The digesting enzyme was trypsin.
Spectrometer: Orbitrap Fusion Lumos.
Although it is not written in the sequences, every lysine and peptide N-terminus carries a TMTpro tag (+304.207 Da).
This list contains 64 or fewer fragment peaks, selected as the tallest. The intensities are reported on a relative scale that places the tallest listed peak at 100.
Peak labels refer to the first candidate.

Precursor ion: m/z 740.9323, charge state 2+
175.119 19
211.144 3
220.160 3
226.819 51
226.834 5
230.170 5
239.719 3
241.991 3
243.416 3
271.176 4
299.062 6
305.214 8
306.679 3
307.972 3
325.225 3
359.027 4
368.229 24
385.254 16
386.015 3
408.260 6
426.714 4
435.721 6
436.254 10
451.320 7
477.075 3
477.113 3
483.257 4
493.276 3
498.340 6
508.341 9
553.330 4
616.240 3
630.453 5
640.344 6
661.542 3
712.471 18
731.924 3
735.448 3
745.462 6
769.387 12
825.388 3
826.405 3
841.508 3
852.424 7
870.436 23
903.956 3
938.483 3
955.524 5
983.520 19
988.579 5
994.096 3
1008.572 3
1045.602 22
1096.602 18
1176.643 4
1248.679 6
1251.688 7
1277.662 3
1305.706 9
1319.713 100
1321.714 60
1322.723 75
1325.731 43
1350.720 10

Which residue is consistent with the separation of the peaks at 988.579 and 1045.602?
The residue mass of glycine (G) is 57.021, which matches the gap of 57.023.

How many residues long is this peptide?
Length: 10 residues.

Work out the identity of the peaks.
y1 +R 175.12, y3 +PL 385.25, y4 +L 498.34, y6 +TI 712.47, y7 +E 841.51, y8 +F 988.58, y9 +G 1045.60, b1 +M 436.25, b2 +G 493.28, b3 +F 640.34, b4 +E 769.39, b5 +T 870.44, b6 +I 983.52, b7 +L 1096.60, y2-NH3 271.18, y3-NH3 368.23, b5-H2O 852.42, a1 408.26, a6 955.52, precursor-H2O(2+) 731.92, intact tag 305.21

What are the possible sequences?
MGFETILPLR
How sure: 99%
Also possible: nothing close

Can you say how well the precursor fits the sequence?
Against the calculated m/z of 740.9295, the error is +3.8 ppm.

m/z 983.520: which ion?
m/z 983.520 is labelled b6, which refers to the first 6 residues (MGFETI), charge 1+.

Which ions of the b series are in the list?
b1, b2, b3, b4, b5, b6 and b7.

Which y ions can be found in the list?
y1, y3, y4, y6, y7, y8 and y9.